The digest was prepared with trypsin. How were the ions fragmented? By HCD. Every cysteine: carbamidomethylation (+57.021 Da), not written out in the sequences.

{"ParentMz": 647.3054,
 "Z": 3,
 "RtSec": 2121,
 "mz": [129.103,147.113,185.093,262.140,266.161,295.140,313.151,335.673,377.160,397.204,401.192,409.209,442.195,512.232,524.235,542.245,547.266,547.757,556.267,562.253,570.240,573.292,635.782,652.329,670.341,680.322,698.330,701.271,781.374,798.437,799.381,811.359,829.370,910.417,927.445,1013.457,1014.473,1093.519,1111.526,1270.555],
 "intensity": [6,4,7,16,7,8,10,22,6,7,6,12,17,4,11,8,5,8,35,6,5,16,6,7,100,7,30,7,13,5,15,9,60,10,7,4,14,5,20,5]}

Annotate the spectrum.
| m/z | ion |
|---|---|
| 147.113 | y1 |
| 262.140 | y2 |
| 573.292 | y5 |
| 670.341 | y6 |
| 335.673 | y6^2 |
| 799.381 | y7 |
| 927.445 | y8 |
| 1014.473 | y9 |
| 1111.526 | y10 |
| 556.267 | y10^2 |
| 266.161 | b2 |
| 397.204 | b3 |
| 512.232 | b4 |
| 698.330 | b6 |
| 829.370 | b7 |
| 1013.457 | b9 |
| 1270.555 | b11 |
| 635.782 | b11^2 |
| 129.103 | y1-H2O |
| 652.329 | y6-H2O |
| 781.374 | y7-H2O |
| 910.417 | y8-NH3 |
| 1093.519 | y10-H2O |
| 547.266 | y10-H2O^2 |
| 547.757 | y10-NH3^2 |
| 680.322 | b6-H2O |
| 811.359 | b7-H2O |
| 562.253 | b10-H2O^2 |
| 185.093 | internal-PS |
| 295.140 | internal-PSQ-H2O |
| 313.151 | internal-PSQ |
| 409.209 | internal-PPVD |
| 442.195 | internal-PSQE |
| 524.235 | internal-PPVDD |

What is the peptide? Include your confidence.
KHMDSVMPSQEPPVDDK 99%

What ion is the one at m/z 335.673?
m/z 335.673 is due to y6^2, that is, the last 6 residues (PPVDDK), charge 2+.

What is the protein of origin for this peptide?
Protein kinase C zeta type (PRKCZ, Q05513), residues 182 to 198.

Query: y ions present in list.
y1, y2, y5, y6, y7, y8, y9 and y10.

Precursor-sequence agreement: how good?
The error is +6.6 ppm relative to the theoretical m/z of 647.3011.